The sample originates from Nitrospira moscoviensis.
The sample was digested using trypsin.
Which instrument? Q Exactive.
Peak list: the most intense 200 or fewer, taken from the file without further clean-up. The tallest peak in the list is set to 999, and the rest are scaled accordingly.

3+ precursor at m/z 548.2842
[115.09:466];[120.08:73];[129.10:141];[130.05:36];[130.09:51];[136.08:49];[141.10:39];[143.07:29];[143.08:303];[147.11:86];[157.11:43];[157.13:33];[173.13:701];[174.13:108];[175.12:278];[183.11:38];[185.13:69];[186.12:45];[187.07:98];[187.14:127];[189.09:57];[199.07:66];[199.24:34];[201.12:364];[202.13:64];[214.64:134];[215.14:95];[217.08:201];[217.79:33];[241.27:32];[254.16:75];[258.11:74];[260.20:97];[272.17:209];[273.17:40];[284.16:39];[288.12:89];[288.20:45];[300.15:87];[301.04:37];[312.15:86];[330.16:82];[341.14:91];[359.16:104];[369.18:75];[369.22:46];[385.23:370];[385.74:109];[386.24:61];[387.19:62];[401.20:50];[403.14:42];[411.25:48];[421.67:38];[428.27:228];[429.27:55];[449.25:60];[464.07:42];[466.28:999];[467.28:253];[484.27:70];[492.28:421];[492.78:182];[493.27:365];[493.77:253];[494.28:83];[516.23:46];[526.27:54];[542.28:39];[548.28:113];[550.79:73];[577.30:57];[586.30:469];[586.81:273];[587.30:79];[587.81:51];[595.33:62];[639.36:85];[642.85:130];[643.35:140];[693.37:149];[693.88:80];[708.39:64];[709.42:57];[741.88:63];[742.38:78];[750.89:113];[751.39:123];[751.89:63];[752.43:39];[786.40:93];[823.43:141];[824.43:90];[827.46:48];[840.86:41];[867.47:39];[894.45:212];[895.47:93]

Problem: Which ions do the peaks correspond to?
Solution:
m/z 175.12: y1 +R
m/z 272.17: y2 +P
m/z 428.27: y3 +R
m/z 214.64: y3²⁺
m/z 385.23: y6²⁺ +LID
m/z 493.27: y8²⁺ +TD
m/z 550.79: y9²⁺ +D
m/z 586.30: y10²⁺ +A
m/z 642.85: y11²⁺ +I
m/z 693.37: y12²⁺ +T
m/z 750.89: y13²⁺ +D
m/z 786.40: y14²⁺ +A
m/z 143.08: b2 +AA
m/z 258.11: b3 +D
m/z 359.16: b4 +T
m/z 157.11: y1-H2O
m/z 254.16: y2-H2O
m/z 411.25: y3-NH3
m/z 526.27: y4-NH3
m/z 639.36: y5-NH3
m/z 867.47: y7-NH3
m/z 484.27: y8-H2O²⁺
m/z 577.30: y10-H2O²⁺
m/z 741.88: y13-H2O²⁺
m/z 742.38: y13-NH3²⁺
m/z 341.14: b4-H2O
m/z 115.09: a2
m/z 542.28: precursor-H2O³⁺
m/z 157.13: int IA-CO
m/z 185.13: int IA
m/z 187.07: int AD
m/z 187.14: int TI-CO
m/z 189.09: int DT-CO
m/z 199.07: int DT-H2O
m/z 215.14: int TI
m/z 217.08: int DT
m/z 288.12: int ADT
m/z 300.15: int IAD
m/z 312.15: int DTI-H2O
m/z 330.16: int DTI
m/z 401.20: int ADTI
m/z 403.14: int ADTD
m/z 385.74: y6²⁺ M+1
m/z 429.27: y3 M+1
m/z 493.77: y8²⁺ M+1
m/z 494.28: y8²⁺ M+2
m/z 586.81: y10²⁺ M+1
m/z 643.35: y11²⁺ M+1
m/z 751.39: y13²⁺ M+1
m/z 751.89: y13²⁺ M+2

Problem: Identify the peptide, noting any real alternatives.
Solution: AADTIADTDLIDRPR
Probability: 0.99

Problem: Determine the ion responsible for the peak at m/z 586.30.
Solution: The signal at m/z 586.30 is annotated y10²⁺: the last 10 residues (ADTDLIDRPR), charge 2+.

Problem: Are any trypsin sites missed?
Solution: None were missed.

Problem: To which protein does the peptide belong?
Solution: Farnesyl-diphosphate farnesyltransferase (NITMOv2_1134, A0A0K2G9E9), residues 52 to 66.